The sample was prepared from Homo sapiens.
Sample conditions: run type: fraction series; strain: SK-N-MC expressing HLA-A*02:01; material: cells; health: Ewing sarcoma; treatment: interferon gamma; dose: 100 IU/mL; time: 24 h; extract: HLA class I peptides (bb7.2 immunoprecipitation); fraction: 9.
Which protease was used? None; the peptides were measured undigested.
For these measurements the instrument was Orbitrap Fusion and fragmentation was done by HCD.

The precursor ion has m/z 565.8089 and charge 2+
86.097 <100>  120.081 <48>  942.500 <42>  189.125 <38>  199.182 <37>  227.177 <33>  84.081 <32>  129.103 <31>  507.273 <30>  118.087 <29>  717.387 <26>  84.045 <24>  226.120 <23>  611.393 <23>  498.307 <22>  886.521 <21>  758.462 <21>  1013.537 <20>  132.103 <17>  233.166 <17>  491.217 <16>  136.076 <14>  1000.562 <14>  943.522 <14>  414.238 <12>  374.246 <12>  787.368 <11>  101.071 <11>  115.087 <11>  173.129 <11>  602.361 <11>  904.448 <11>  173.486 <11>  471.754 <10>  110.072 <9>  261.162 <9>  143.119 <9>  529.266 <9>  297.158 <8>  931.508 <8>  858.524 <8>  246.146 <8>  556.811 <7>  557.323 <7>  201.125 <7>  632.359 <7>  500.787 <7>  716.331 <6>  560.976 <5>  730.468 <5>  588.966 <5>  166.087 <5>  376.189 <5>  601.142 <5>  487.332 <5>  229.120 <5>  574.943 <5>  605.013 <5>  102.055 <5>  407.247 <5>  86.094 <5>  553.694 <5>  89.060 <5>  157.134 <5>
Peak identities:
- y1, 118.087
- y2, 189.125
- y4, 414.238
- y5, 529.266
- y8, 904.448
- b2, 227.177
- b3, 374.246
- b4, 487.332
- b5, 602.361
- b6, 717.387
- b8, 942.500
- b9, 1013.537
- a2, 199.182
- parent-18^2, 556.811
- LD-28 internal, 201.125
- PQ internal, 226.120
- LD internal, 229.120
- IF-28 internal, 233.166
- IF internal, 261.162
- PQA internal, 297.158
- FLD internal, 376.189
- FLDD internal, 491.217
- immonium Q-17, 84.045
- immonium L/I, 86.097
- immonium Q, 101.071
- immonium F, 120.081
Suggested sequence: LIFLDDPQAV
Estimated probability: 0.99
Modified residues: none; Elemental formula: C53H83N11O16; Precursor error: +1.2 ppm; Bond coverage: 7 of 9; From protein: 26S proteasome non-ATPase regulatory subunit 1 (PSMD1, Q99460); Residues the ladder does not order: P7-Q8